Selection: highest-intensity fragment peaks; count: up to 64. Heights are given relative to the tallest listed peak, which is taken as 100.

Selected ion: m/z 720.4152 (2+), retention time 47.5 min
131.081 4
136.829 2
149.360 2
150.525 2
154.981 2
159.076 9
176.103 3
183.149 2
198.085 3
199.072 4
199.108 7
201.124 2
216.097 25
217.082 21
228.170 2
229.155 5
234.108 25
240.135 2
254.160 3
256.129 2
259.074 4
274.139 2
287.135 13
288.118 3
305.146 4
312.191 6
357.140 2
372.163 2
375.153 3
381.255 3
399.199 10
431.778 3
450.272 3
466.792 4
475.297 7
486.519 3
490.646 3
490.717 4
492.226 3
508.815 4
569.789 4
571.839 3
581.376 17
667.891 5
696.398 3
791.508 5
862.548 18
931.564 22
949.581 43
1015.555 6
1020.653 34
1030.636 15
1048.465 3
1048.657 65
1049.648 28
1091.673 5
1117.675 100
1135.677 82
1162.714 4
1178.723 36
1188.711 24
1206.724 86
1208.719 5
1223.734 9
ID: TPLLRPLASVSAQS 0.99
Modifications: none
Elemental formula: C63H110N18O20
Precursor error: +1.0 ppm
Share of listed intensity explained: 83%
Backbone bonds with an ion: 11 of 13
Taxon: Homo sapiens
Order taken from the database: T1-P2, P6-L7
Identified fragments: y2 (234.108) | y3 (305.146) | y10 (1015.555) | b2 (199.108) | b3 (312.191) | b5 (581.376) | b7 (791.508) | b8 (862.548) | b8^2 (431.778) | b9 (949.581) | b9^2 (475.297) | b10 (1048.657) | b11 (1135.677) | b12 (1206.724) | b13^2 (667.891) | y2-18 (216.097) | y2-17 (217.082) | y3-18 (287.135) | y3-17 (288.118) | y4-17 (375.153) | b9-18 (931.564) | b10-18 (1030.636) | b11-18 (1117.675) | b12-18 (1188.711) | a10 (1020.653) | a12 (1178.723) | int(AS-28) (131.081) | int(AS) (159.076) | int(RP) (254.160) | int(SVS-18) (256.129) | int(SVS) (274.139)

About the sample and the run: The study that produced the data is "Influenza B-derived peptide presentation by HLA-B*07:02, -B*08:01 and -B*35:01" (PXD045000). The analysed material came from Homo sapiens. No protease step here; the peptides were measured undigested. Recorded on Q Exactive.